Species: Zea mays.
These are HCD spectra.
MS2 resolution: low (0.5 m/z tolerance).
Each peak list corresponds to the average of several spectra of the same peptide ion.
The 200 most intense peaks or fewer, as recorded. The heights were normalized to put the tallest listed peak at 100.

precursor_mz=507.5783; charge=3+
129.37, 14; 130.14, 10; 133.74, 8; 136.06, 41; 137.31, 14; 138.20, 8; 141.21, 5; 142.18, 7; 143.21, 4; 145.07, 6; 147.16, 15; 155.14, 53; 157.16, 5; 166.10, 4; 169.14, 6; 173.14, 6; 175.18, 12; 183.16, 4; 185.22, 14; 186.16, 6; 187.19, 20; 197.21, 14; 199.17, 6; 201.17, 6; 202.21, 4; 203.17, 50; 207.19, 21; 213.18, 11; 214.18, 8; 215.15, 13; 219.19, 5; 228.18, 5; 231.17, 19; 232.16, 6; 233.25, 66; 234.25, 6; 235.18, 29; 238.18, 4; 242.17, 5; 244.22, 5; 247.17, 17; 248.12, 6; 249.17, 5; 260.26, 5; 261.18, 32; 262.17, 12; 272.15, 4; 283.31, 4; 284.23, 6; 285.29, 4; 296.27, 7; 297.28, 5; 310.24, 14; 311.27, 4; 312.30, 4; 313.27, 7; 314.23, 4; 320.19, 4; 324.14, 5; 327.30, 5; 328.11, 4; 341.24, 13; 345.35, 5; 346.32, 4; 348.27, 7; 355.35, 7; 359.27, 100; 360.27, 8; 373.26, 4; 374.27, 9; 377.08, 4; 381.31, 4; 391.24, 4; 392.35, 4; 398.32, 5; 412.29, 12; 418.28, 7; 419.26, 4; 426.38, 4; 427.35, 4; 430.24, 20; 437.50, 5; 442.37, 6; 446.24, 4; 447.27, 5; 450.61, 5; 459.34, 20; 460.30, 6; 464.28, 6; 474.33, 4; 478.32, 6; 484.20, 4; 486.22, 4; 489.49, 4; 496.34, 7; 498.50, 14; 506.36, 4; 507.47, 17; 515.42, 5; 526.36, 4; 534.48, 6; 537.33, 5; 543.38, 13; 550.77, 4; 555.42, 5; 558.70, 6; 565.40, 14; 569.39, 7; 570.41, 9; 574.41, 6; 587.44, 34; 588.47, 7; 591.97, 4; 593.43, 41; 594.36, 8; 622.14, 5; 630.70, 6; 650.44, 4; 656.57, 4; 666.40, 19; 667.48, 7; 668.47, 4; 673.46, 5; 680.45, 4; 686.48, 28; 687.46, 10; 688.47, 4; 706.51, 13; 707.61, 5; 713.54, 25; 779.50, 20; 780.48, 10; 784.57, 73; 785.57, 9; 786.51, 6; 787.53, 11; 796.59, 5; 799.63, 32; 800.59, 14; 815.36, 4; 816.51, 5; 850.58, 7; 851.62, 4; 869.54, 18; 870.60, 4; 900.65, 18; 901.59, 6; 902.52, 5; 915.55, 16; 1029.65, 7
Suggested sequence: FLSGSC(cam)YLPHPDK
Estimated confidence: 0.99
Close rivals: none found
PTMs: carbamidomethylation on C6; Backbone bonds with an ion: 10 of 12
Peak annotations:
136.06: Imm-Y
147.16: y1
203.17: b4 2+
233.25: a2
261.18: b2
341.24: y3-H2O
348.27: b3
359.27: y3
360.27: y3 isotope
496.34: y4
587.44: y10 2+
593.43: y5
594.36: y5 isotope
706.51: y6
707.61: y6 isotope
815.36: b7
869.54: y7
870.60: y7 isotope
1029.65: y8